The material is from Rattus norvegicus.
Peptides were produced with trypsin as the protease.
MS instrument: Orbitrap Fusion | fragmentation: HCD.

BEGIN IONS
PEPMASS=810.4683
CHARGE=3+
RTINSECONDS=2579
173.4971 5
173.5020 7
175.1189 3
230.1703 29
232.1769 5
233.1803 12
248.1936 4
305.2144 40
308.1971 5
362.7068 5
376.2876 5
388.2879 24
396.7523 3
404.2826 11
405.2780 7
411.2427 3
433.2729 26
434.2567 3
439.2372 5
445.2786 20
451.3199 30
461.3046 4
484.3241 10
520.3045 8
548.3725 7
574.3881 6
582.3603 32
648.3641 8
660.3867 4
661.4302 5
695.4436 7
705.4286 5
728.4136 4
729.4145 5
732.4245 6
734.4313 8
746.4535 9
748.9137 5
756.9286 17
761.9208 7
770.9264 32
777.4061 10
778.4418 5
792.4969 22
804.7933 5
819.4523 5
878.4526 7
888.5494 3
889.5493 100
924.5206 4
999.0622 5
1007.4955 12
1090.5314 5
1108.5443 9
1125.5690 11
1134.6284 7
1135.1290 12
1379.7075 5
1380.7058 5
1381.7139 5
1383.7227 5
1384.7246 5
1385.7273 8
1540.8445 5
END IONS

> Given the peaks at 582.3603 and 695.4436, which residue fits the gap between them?
Delta = 113.0833; match: leucine or isoleucine (L/I) (residue mass 113.0841).

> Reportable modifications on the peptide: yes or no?
Yes. Reportable: a TMTpro tag on the N-terminus, a TMTpro tag on K8 and a TMTpro tag on K13.

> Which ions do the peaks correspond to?
451.3199 [y1], 582.3603 [y2], 695.4436 [y3], 792.4969 [y4], 396.7523 [y4++], 889.5493 [y5], 445.2786 [y5++], 661.4302 [y6++], 999.0622 [y12++], 433.2729 [b1], 520.3045 [b2], 648.3641 [b3], 777.4061 [b4], 878.4526 [b5], 1007.4955 [b6], 1108.5443 [b7], 1540.8445 [b8], 770.9264 [b8++], 819.4523 [b9++], 924.5206 [b11++], 1090.5314 [b7-H2O], 761.9208 [b8-H2O++], 405.2780 [a1], 804.7933 [precursor-NH3+++], 308.1971 [int. PPI], 439.2372 [int. PPIM], 305.2144 [whole tag]

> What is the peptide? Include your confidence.
- [+304.2071]-QSQETETK[+304.2071]PPIMK[+304.2071] - very strong, 99%